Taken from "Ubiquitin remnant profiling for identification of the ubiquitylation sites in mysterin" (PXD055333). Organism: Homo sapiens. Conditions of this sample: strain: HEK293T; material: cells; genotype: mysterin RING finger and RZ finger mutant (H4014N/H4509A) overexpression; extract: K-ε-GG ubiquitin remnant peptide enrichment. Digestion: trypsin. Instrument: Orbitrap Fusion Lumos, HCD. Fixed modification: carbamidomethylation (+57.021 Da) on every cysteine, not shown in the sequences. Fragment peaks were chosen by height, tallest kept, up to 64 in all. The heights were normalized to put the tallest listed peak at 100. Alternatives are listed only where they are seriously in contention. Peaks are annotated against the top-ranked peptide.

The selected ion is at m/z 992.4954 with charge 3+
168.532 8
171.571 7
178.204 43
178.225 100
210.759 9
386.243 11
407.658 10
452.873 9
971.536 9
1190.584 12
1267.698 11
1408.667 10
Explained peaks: y4+ = 386.243; y10+ = 1190.584; y12+ = 1408.667
Sequence: TEHKLEITMLSQGVSMLYSFFM(ox)PAAK
How sure: 0.55
Neutral mass: 2974.464 Da